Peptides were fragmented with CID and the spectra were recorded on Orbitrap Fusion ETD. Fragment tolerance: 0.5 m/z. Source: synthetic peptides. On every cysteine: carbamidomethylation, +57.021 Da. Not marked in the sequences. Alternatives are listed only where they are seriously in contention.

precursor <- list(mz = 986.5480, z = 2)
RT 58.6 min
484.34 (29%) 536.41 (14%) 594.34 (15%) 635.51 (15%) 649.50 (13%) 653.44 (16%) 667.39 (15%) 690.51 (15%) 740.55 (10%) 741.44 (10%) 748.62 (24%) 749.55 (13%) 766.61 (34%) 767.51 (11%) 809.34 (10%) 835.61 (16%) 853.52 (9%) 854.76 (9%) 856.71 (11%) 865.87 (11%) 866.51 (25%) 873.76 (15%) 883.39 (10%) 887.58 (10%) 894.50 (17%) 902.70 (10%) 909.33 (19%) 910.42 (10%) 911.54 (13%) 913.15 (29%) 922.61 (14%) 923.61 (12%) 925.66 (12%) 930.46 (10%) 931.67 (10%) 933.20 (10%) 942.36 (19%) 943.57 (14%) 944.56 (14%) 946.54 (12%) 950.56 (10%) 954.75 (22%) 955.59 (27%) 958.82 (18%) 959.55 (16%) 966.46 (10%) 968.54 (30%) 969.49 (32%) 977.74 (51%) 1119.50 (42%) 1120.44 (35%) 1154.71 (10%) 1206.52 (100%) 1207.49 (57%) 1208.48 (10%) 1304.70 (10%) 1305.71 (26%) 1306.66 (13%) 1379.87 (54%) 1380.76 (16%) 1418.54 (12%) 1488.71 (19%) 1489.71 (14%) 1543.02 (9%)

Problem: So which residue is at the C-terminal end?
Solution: Glutamate, E.

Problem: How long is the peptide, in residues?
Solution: Length: 17 residues.

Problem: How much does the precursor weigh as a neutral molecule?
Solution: Multiplying (m/z − 1.00728) by 2 gives a neutral mass of 1971.081 Da.

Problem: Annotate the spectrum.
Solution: 909.33 y7; 1119.50 y9 +PI; 1206.52 y10 +S; 653.44 y11 2+ +V; 1418.54 y12 +L; 667.39 b6; 853.52 b8 +VS; 950.56 b9 +P; 536.41 b5-H2O; 649.50 b6-H2O; 748.62 b7-H2O; 835.61 b8-H2O; 922.61 a9; 766.61 b7 or y13 2+; 977.74 precursor-H2O 2+; 749.55 b7-H2O iso1; 910.42 y7 iso1; 1120.44 y9 iso1; 1207.49 y10 iso1

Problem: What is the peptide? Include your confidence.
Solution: LLTILLVSPILM[Oxidation]HSNYE, confident, 99%

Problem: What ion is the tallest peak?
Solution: For m/z 1206.52, the assignment is y10: the last 10 residues (SPILMHSNYE), charge 1+.

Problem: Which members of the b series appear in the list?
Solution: b6, b8 and b9.